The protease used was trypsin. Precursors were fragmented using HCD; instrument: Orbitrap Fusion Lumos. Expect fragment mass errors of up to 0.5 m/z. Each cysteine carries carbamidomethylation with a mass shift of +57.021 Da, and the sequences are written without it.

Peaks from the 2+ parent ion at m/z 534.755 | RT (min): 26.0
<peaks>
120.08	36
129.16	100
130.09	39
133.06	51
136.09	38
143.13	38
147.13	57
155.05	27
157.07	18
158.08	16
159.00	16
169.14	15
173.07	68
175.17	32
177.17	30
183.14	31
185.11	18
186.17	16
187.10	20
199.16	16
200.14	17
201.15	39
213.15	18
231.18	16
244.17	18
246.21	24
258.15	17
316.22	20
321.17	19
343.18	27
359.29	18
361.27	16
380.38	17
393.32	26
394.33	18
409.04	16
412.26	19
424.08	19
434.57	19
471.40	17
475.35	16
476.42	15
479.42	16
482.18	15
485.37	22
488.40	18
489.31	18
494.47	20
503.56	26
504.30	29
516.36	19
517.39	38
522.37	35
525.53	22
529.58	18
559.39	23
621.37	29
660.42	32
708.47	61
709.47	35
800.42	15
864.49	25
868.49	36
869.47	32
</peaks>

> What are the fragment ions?
147.13 (y_1), 246.21 (y_2), 393.32 (y_3), 522.37 (y_4), 621.37 (y_5), 708.47 (y_6), 868.49 (y_7), 201.15 (b_2), 361.27 (b_3), 129.16 (y_1-H2O), 504.30 (y_4-H2O), 183.14 (b_2-H2O), 343.18 (b_3-H2O), 173.07 (a_2), 120.08 (immonium F), 709.47 (y_6 13C)

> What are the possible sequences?
- EACSVEFVK: 99%

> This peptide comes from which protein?
Uncharacterized protein (A0A913YLB2), residues 50 to 58.

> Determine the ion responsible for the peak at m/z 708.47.
m/z 708.47 corresponds to y_6, i.e. the last 6 residues (SVEFVK), charge 1+.